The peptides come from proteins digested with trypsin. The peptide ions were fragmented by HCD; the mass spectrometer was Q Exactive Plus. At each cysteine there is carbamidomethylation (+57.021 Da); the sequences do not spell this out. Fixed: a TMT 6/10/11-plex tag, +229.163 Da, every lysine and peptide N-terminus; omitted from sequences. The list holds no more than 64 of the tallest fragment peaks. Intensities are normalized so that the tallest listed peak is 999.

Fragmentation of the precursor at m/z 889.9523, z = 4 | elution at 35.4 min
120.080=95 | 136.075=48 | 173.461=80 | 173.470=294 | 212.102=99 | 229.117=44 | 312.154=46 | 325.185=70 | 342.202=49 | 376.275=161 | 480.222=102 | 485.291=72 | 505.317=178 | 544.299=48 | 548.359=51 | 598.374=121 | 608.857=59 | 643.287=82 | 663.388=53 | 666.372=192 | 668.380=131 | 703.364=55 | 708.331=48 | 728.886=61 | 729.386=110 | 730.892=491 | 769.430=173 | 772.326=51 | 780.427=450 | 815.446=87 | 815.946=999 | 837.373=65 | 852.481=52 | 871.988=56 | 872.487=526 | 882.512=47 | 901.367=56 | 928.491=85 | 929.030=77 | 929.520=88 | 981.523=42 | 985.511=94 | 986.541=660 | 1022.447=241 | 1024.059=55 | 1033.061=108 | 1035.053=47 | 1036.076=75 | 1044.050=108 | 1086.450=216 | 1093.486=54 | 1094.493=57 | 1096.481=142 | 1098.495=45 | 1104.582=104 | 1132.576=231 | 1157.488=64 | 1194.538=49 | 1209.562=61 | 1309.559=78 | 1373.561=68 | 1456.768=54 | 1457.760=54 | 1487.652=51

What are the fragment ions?
* 480.222 = y4
* 643.287 = y5
* 772.326 = y6
* 901.367 = y7
* 1086.450 = y9
* 1157.488 = y10
* 1373.561 = y12
* 608.857 = b6^2+
* 666.372 = b7^2+
* 730.892 = b8^2+
* 780.427 = b9^2+
* 815.946 = b10^2+
* 872.487 = b11^2+
* 929.030 = b12^2+
* 986.541 = b13^2+
* 1036.076 = b14^2+
* 1457.760 = b22^2+
* 708.331 = y6-CH4SO
* 837.373 = y7-CH4SO
* 1022.447 = y9-CH4SO
* 1093.486 = y10-CH4SO
* 1194.538 = y11-CH4SO
* 1309.559 = y12-CH4SO
* 229.117 = int ID
* 342.202 = int IID
* 136.075 = imm. Y
* 1094.493 = y10-CH4SO iso1

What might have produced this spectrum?
1. KQCIIDDEVALLDVLDTAGQEEYSAM(ox)R (0.99)
Further peaks fit a co-eluting peptide: EMAAAYDDILIASQDAVDATK [z=3] - y1 376.275, y3 548.359, y4 663.388, b5 703.364, b8 1096.481, b9 1209.562